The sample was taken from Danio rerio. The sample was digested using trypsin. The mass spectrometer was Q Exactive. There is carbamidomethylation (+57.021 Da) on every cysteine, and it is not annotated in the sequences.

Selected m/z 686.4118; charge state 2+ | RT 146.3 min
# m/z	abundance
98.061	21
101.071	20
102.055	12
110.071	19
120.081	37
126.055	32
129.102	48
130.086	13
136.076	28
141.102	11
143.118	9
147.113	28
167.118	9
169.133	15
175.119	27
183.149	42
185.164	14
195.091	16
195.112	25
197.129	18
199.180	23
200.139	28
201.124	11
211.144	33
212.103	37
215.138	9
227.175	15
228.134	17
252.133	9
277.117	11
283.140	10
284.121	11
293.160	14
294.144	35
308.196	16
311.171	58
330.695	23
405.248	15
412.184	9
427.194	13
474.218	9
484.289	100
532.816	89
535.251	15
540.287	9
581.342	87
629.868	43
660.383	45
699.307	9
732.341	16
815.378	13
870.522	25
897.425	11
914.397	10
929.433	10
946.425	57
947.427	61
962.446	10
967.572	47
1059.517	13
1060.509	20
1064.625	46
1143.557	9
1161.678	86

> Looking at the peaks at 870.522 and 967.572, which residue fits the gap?
The separation is 97.050, consistent with proline (P) at residue mass 97.053.

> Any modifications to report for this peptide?
No, nothing to report.

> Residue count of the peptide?
Length: 13 residues.

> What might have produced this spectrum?
IPPPPPLPPPPPR (99%)

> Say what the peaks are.
y1+ 175.119, y6+ 660.383, y6++ 330.695, y8+ 870.522, y9+ 967.572, y9++ 484.289, y10+ 1064.625, y10++ 532.816, y11+ 1161.678, y11++ 581.342, y12++ 629.868, b2+ 211.144, b3+ 308.196, b4+ 405.248, a2+ 183.149, int. PP-CO 167.118, int. PP 195.112

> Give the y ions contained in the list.
y1, y6, y8, y9, y10, y11 and y12.